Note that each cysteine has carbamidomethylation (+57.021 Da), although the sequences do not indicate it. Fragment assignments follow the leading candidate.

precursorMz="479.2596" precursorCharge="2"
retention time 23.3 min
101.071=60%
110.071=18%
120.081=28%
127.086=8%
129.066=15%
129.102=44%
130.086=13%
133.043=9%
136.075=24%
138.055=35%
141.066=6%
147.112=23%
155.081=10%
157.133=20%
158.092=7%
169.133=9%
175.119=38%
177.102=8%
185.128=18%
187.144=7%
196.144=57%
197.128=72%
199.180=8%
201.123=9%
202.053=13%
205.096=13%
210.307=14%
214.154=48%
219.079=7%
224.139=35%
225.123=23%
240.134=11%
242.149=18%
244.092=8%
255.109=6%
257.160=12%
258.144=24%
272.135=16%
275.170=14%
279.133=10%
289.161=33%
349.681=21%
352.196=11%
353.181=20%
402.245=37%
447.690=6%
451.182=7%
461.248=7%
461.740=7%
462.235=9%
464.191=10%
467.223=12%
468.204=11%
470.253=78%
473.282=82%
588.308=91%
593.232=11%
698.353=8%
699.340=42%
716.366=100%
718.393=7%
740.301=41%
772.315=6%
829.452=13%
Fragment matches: a1 101.071, AL-CO internal 157.133, y1-NH3 158.092, y1 175.119, AL internal 185.128, a2 214.154, b2-H2O 224.139, b2-NH3 225.123, b2 242.149, QD internal 244.092, y2-NH3 272.135, y2 289.161, y6-H2O²⁺ 349.681, b3-H2O 352.196, b3-NH3 353.181, y3 402.245, b4-H2O 467.223, b4-NH3 468.204, precursor-H2O²⁺ 470.253, y4 473.282, y5 588.308, y6-H2O 698.353, y6-NH3 699.340, y6 716.366, y7 829.452
Candidates, best first:
- QLQDALNR 99%
Elemental formula: C39H68N14O14; Theoretical neutral mass: 956.5039 Da; Mass error: +0.7 ppm; Cleavages seen: 7 of 7; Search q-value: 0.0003

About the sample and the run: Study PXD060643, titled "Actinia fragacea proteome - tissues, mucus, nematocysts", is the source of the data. The sample material stems from Actinia fragacea. The sample: material: nematocysts; extract: SDT buffer protein extract, trypsin digest. Protease: trypsin. Spectra from Q Exactive HF.